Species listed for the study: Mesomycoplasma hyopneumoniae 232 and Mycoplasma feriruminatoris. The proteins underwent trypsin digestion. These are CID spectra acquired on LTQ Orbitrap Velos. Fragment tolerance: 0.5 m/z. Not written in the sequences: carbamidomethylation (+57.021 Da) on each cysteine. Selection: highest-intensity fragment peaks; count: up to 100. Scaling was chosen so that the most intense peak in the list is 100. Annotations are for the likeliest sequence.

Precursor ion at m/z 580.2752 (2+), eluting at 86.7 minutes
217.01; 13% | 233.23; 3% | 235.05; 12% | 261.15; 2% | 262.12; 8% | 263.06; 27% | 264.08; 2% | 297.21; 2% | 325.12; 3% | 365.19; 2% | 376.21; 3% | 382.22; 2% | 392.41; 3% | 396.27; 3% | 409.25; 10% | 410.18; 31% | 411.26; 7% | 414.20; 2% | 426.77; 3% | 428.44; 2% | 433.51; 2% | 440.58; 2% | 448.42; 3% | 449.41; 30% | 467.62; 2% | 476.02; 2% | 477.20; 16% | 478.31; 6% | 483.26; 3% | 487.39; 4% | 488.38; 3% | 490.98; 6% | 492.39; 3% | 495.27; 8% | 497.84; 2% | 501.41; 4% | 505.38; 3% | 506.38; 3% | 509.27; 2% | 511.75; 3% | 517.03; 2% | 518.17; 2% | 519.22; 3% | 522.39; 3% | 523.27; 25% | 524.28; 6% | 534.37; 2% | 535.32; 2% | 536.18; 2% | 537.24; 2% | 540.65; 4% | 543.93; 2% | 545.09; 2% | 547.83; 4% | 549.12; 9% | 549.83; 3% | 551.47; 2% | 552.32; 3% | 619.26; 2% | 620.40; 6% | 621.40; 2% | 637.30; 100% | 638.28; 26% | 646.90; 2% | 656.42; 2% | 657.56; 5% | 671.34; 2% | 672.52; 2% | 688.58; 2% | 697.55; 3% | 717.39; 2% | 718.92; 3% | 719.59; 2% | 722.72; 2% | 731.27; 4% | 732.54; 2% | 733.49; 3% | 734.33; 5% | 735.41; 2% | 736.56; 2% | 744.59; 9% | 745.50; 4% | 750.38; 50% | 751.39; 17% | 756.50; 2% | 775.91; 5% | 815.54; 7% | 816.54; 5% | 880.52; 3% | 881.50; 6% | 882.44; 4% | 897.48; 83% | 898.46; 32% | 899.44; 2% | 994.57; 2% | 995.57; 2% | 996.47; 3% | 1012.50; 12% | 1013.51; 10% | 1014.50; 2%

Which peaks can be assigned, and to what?
y2 262.12
y3 409.25
y5 637.30
y6 750.38
y7 897.48
y7²⁺ 449.41
y8 1012.50
b2 263.06
b3 410.18
b6 751.39
y8-H2O 994.57
b6-NH3 734.33
b8-NH3 996.47
a2 235.05
a3 382.22
y4 or b4 523.27
b3 iso1 411.26
y5 iso1 638.28
b6-NH3 iso1 735.41

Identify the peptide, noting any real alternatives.
FDFLNNFDK, high

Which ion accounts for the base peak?
Peak m/z 637.30 -> y5: the last 5 residues (NNFDK), charge 1+.

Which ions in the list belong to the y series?
y2, y3, y5, y6, y7 and y8.

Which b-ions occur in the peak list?
b2, b3 and b6.

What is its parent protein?
Leucine-rich repeat domain-containing protein (mhp254, Q601E8, Mesomycoplasma hyopneumoniae), residues 183 to 191.